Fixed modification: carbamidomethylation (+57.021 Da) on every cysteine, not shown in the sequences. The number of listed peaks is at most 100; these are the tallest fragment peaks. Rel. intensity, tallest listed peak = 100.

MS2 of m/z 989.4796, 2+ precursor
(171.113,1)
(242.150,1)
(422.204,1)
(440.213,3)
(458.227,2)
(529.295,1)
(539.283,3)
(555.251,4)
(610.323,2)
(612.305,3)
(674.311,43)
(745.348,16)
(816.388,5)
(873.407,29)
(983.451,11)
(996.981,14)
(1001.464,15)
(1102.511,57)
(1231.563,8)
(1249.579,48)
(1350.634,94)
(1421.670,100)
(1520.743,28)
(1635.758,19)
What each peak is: y6 (674.311), y7 (745.348), y8 (816.388), y9 (873.407), y10 (1001.464), y11 (1102.511), y12 (1249.579), y13 (1350.634), y14 (1421.670), y15 (1520.743), y16 (1635.758), b2 (171.113), b3 (242.150), b5 (458.227), y10-H2O (983.451), y12-H2O (1231.563), b5-H2O (440.213), b6-H2O (539.283), b7-H2O (610.323), int PGRED (555.251)
Proposed sequence: GLATDVATFTQGAAPGREDT (prob. 99%)
Calculated mass: 1976.9439 Da
Precursor error: +0.4 ppm
Share of listed intensity explained: 96%
Cleavages seen: 13 of 19
From protein: Perilipin-4 (PLIN4, Q96Q06)
Protein positions: 1115-1134
Taxon: Homo sapiens
Precursor neutral mass: 1976.945 Da
Peptide ends: one end was not made by the enzyme
Order not shown by the fragments: G1-L2, P15-T20

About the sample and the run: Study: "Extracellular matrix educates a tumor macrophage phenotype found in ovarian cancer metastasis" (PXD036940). Species: Homo sapiens. Experimental condition: clinical group: ovarian cancer metastasis; extract: ECM enrichment, urea solubilization, trypsin digest. The protease here was trypsin. Instrument = Q Exactive.